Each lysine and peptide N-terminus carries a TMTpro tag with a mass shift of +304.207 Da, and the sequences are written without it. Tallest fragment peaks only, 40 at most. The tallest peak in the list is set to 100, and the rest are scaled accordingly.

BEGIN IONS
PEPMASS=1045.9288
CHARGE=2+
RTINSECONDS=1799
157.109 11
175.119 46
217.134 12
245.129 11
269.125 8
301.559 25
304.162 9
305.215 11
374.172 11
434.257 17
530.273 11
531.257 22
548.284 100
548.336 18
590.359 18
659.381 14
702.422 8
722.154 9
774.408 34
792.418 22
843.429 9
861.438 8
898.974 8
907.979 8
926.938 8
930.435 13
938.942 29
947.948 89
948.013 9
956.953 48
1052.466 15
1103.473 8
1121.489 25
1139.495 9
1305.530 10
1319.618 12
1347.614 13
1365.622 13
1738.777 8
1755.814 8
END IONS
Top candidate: ERS(+79.97)DS(+79.97)GGSSSEPFER
Assignment confidence: 0.55
Also possible: ERS(+79.97)DSGGSSS(+79.97)EPFER [0.15]; ERS(+79.97)DSGGSS(+79.97)SEPFER [0.10]; ERS(+79.97)DSGGS(+79.97)SSEPFER [0.10]
These differ only in where the modification sits.
Protein match: Protein PRRC2A (Prrc2a, Q7TSC1)
Protein positions: 757-771
Species: Mus musculus
Neutral mass: 2089.843 Da
What each peak is (top candidate):
157.11,y1-18
175.12,y1
217.13,int(PF-28)
245.13,int(PF)
304.16,y2
305.22,whole tag
374.17,int(EPF)
434.26,b1
530.27,y4-18
531.26,y4-17
548.28,y4
590.36,b2
659.38,b3-98
774.41,b4-98
1052.47,y10
1121.49,y11-98

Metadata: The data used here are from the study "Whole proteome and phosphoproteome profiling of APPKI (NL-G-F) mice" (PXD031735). Organism of origin: Mus musculus. Recorded for this sample: material: brain. Protein cleavage by trypsin. Fragment spectra were generated by HCD and measured on Q Exactive HF.